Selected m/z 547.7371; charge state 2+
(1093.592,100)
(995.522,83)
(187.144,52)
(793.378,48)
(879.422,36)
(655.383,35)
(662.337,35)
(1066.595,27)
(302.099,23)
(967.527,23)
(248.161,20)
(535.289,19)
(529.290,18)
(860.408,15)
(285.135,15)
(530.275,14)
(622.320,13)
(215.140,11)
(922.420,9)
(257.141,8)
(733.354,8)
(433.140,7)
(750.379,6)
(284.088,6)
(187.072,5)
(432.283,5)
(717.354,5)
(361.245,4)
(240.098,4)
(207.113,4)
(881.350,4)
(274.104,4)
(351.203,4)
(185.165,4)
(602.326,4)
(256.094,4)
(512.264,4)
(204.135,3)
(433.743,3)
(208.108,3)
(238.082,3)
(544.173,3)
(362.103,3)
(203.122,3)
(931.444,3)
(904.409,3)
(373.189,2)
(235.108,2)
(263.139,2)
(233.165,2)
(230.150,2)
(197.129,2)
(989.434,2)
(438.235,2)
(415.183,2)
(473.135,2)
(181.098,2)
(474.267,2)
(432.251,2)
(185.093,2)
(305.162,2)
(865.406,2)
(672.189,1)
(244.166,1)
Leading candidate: DGEMDDAITK
Confidence in the match: high
Modifications: none
Calculated mass: 1093.4598 Da
Precursor error: -0.1 ppm
Cleavages seen: 6 of 9
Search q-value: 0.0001
Protein: Peroxisomal membrane protein import receptor PEX19 (PEX19, Q07418)
Assigned peaks: [(230.150, "y2-H2O"), (248.161, "y2"), (274.104, "a3"), (284.088, "b3-H2O"), (302.099, "b3"), (361.245, "y3"), (362.103, "MDD internal"), (415.183, "DDAI internal"), (432.283, "y4"), (433.140, "b4"), (662.337, "y6"), (793.378, "y7"), (904.409, "y8-H2O"), (922.420, "y8")]

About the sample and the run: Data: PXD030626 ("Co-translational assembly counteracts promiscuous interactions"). The sample analysed here came from Saccharomyces cerevisiae. Proteins were proteolysed with trypsin. These spectra were measured on Orbitrap Fusion Lumos. These are deconvoluted peaks, so an ion of higher charge, the precursor included, can appear at its 1+ m/z.